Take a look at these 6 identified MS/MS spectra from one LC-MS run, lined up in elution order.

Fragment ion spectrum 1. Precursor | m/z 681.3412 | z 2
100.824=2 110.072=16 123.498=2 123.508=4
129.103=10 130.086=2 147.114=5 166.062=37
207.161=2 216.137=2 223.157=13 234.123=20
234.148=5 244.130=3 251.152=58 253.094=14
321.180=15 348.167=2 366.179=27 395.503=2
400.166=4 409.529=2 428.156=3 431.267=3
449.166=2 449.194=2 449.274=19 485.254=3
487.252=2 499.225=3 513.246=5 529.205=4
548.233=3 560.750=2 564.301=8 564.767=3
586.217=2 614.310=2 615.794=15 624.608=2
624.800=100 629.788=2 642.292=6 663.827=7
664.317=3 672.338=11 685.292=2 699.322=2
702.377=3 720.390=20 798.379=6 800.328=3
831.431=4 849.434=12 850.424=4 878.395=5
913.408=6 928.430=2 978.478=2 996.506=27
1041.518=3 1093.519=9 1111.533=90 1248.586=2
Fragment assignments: [(624.800, "y11²⁺"), (1111.533, "y10"), (251.152, "b2"), (996.506, "y9"), (366.179, "b3"), (720.390, "y7"), (449.274, "y4"), (110.072, "immonium H"), (321.180, "y3"), (615.794, "y11-H2O²⁺"), (253.094, "int(HD)"), (223.157, "a2"), (849.434, "y8"), (672.338, "p-H2O²⁺"), (129.103, "y1-H2O"), (1093.519, "y10-H2O"), (564.301, "y5"), (642.292, "b5"), (913.408, "b8"), (798.379, "b7"), (147.114, "y1"), (234.148, "y2"), (513.246, "b4"), (529.205, "int(HDFE)"), (831.431, "y8-H2O"), (400.166, "int(HDF)"), (1041.518, "b9"), (244.130, "int(DK)"), (485.254, "a4"), (431.267, "y4-H2O"), (564.767, "b10²⁺"), (702.377, "y7-H2O"), (1248.586, "y11"), (130.086, "y1-NH3"), (699.322, "b6"), (348.167, "b3-H2O"), (449.166, "int(DFEG)"), (216.137, "y2-H2O")]
Top hit: IHDFEGVDKSSK - 99%

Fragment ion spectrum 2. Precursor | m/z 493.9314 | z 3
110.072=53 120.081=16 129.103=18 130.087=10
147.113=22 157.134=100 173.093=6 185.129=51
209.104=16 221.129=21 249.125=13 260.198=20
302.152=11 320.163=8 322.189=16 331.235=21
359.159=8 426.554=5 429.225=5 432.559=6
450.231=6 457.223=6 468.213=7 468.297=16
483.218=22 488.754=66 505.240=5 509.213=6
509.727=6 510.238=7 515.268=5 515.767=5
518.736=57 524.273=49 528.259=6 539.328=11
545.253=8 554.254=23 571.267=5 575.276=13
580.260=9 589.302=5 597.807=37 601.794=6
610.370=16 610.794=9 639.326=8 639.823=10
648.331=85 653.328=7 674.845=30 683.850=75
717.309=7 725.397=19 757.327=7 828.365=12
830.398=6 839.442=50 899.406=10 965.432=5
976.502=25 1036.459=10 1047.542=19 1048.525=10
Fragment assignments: [(157.134, "a2"), (648.331, "y12²⁺"), (683.850, "y13²⁺"), (488.754, "y9²⁺"), (110.072, "immonium H"), (185.129, "b2"), (839.442, "y8"), (524.273, "y10²⁺"), (597.807, "y11²⁺"), (674.845, "y13-H2O²⁺"), (976.502, "y9"), (147.113, "y1"), (221.129, "int(TF-CO)"), (331.235, "y3"), (260.198, "y2"), (725.397, "y7"), (1047.542, "y10"), (129.103, "y1-H2O"), (209.104, "int(AH)"), (468.297, "y4"), (322.189, "int(HAL)"), (610.370, "y6"), (120.081, "immonium F"), (575.276, "b11²⁺"), (249.125, "int(TF)"), (539.328, "y5"), (302.152, "int(ATF-H2O)"), (130.087, "y1-NH3"), (639.823, "y12-NH3²⁺"), (610.794, "b12²⁺"), (639.326, "y12-H2O²⁺"), (320.163, "int(ATF)"), (432.559, "y12³⁺"), (601.794, "b12-H2O²⁺"), (457.223, "int(TFAH)"), (173.093, "int(AT)"), (515.767, "y10-H2O²⁺+i"), (515.268, "y10-H2O²⁺")]
Top hit: LATFAHNDAAHALK - 99%

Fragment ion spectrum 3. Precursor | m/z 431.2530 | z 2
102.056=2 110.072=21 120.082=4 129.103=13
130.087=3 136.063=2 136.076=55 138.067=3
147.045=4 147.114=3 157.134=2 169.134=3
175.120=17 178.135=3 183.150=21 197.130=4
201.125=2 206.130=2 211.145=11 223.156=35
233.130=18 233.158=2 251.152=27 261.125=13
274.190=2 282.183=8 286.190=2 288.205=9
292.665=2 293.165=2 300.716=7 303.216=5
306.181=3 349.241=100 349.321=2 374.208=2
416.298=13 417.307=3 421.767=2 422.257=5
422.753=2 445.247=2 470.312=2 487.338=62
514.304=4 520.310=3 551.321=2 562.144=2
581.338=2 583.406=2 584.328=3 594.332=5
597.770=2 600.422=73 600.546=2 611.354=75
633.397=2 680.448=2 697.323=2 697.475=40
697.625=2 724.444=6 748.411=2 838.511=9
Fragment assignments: [(611.354, "y5"), (223.156, "a2"), (251.152, "b2"), (110.072, "immonium H"), (175.120, "y1"), (288.205, "y2"), (724.444, "y6"), (594.332, "y5-NH3"), (514.304, "y4"), (306.181, "y5²⁺"), (102.056, "immonium E")]
Top hit: HLPPEIR - 99%

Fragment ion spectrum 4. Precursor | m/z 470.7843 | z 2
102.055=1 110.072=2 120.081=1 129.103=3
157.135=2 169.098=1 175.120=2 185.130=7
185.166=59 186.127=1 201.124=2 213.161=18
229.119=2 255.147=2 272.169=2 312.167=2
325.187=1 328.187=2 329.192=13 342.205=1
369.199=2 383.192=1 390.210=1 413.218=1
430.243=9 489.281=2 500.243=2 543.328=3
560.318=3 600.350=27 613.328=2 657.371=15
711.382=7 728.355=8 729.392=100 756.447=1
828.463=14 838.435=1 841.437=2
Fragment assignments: [(657.371, "y6"), (329.192, "y6²⁺"), (185.130, "b2"), (560.318, "y5"), (157.135, "a2"), (175.120, "y1"), (489.281, "y4"), (390.210, "y3"), (756.447, "y7")]
Top hit: LAVPAVSQR - 90%
Another precursor seems to contribute: VLDIMHGR [z=2] - b2 213.161, b3 328.187, y3 369.199, y4 500.243, y5 613.328, y6 728.355, y7 841.437

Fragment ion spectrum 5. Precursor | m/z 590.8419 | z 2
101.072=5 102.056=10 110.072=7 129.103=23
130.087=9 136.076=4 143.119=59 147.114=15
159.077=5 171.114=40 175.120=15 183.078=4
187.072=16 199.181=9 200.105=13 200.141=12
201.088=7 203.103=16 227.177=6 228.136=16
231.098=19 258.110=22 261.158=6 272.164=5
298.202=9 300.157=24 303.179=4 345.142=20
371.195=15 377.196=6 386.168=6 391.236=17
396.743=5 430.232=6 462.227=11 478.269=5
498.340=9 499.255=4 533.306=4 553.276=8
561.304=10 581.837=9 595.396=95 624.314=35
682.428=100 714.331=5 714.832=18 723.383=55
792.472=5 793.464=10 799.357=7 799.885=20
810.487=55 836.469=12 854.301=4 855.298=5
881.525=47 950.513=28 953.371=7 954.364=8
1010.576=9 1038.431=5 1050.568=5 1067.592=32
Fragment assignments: [(682.428, "y6"), (595.396, "y5"), (143.119, "a2"), (810.487, "y7"), (881.525, "y8"), (171.114, "b2"), (1067.592, "y10"), (300.157, "b3"), (258.110, "int(GEA)"), (187.072, "int(GE)"), (175.120, "y1"), (371.195, "b4"), (200.105, "int(AQ)"), (793.464, "y7-NH3"), (102.056, "immonium E"), (199.181, "int(LI-CO)"), (498.340, "y4"), (581.837, "p-H2O²⁺"), (1010.576, "y9"), (298.202, "y5²⁺"), (201.088, "int(EA)"), (227.177, "int(LI)"), (386.168, "int(GEAQ)"), (792.472, "y7-H2O"), (1050.568, "y10-NH3"), (396.743, "y7-H2O²⁺"), (101.072, "immonium Q"), (272.164, "a3"), (159.077, "int(GE-CO)"), (183.078, "int(EA-H2O)"), (499.255, "b5")]
Top hit: IGEAQSPPLIR - 99%
Another precursor seems to contribute: TENIVANYTR [z=2] - b2 231.098, b3 345.142, y4 553.276, y5 624.314, y6 723.383, y7 836.469, y8 950.513

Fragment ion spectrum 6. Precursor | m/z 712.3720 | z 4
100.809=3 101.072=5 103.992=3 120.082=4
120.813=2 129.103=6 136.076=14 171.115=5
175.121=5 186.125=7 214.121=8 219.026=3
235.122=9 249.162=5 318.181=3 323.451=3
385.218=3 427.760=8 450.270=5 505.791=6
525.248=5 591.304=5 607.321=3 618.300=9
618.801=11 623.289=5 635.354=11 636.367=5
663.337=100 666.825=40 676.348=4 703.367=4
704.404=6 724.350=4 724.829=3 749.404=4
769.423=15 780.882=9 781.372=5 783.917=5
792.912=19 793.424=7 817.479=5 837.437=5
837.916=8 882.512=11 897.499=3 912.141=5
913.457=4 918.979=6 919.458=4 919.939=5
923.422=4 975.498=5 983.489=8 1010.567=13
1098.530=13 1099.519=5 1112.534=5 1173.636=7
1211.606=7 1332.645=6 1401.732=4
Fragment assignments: [(666.825, "y11²⁺"), (769.423, "b7"), (136.076, "immonium Y"), (1010.567, "b9"), (1098.530, "y9"), (882.512, "b8"), (635.354, "y5"), (618.801, "y10²⁺+i"), (618.300, "y10²⁺"), (780.882, "y13²⁺"), (983.489, "y8"), (1173.636, "b10"), (1332.645, "y11"), (505.791, "b9²⁺"), (175.121, "y1"), (101.072, "immonium Q"), (837.437, "y14²⁺"), (171.115, "b2"), (724.350, "y12²⁺"), (749.404, "y6"), (318.181, "y5²⁺"), (385.218, "b7²⁺")]
Top hit: LGLVRDDLQYILDPHDAYNPSYLR - 99%

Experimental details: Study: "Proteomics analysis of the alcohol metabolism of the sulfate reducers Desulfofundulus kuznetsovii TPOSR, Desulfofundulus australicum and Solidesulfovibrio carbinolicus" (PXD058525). Label-free proteomics of sulfate-reducing bacteria grown on different alcohols as electron donors, with lactate as a non-alcohol control, to identify the alcohol dehydrogenases and aldehyde oxidoreductases used. Desulfofundulus kuznetsovii TPOSR was grown on methanol, ethanol, propanediols, butanol, pentanol and heptanol, with and without cobalt and vitamin B12. Desulfofundulus australicum and Solidesulfovibrio carbinolicus were grown on methanol, ethanol and lactate, in biological triplicates. Sample details: material: cells; genotype: wild type; treatment: electron donor: methanol; dose: 20 mM; medium: sulfate basal medium with cobalt and vitamin B12; time: mid-exponential phase. Enzyme used for proteolysis: trypsin. Mass spectrometer: Orbitrap Exploris 480. Fragmentation method: HCD.